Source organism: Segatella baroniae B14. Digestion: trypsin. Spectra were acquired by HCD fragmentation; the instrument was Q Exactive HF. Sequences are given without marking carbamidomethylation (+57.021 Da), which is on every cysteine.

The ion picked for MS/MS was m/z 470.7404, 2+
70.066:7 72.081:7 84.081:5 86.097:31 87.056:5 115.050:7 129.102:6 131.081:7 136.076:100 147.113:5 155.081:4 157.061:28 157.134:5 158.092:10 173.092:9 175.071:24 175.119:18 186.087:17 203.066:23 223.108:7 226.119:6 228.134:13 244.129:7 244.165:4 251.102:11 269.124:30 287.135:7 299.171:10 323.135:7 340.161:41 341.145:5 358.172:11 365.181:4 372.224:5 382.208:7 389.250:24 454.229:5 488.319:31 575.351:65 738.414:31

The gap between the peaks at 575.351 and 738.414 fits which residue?
Subtraction gives 163.063, which matches the residue mass of tyrosine (Y) (163.063).

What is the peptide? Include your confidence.
1) SDYSVTIR: 0.99

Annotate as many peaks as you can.
immonium Y 136.076, y5+ 575.351, y6+ 738.414, immonium L/I 86.097, y4+ 488.319, y3+ 389.250, a2+ 175.071, b2+ 203.066, y1+ 175.119, internal-YS 251.102, y1-NH3+ 158.092, internal-YS-CO 223.108, immonium V 72.081, y3-NH3+ 372.224

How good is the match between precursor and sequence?
Theoretical m/z = 470.7404, thus error = +0.1 ppm.